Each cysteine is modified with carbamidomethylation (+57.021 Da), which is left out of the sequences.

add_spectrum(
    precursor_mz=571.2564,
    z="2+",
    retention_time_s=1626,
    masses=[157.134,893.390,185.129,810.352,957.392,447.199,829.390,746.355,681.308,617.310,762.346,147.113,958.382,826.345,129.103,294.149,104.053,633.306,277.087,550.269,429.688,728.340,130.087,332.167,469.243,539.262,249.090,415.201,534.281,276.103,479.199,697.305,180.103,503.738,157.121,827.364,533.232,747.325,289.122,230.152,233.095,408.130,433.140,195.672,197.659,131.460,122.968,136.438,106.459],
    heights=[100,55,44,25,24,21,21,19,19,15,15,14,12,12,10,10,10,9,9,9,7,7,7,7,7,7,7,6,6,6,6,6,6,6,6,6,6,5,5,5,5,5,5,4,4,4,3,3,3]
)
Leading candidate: ALM[Oxidation]EMQQM[Oxidation]K
Match confidence: 95%
Chemical formula: C45H80N12O16S3
Calculated mass: 1140.4977 Da
Neutral mass: 1140.498 Da
Stretches of unproven order: A1-L2
Identified fragments: immonium M 104.05, y1-H2O+ 129.10, y1-NH3+ 130.09, y1+ 147.11, a2+ 157.13, b2+ 185.13, y2-CH4SO+ 230.15, int M[Oxidation]E-CO 249.09, int QM[Oxidation] 276.10, int M[Oxidation]E 277.09, y2+ 294.15, b3+ 332.17, int M[Oxidation]EM 408.13, y7-CH4SO++ 447.20, y7++ 479.20, y4-NH3+ 533.23, parent-CH4SO++ 539.26, y4+ 550.27, y5-CH4SO+ 617.31, y5+ 681.31, y6-CH4SO+ 746.36, y6+ 810.35, y7-CH4SO+ 893.39, y7+ 957.39

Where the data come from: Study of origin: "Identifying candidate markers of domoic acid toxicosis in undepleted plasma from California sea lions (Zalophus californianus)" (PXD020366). Sampled organism(s): Zalophus californianus. The peptides come from proteins digested with trypsin. Run on Orbitrap Fusion Lumos.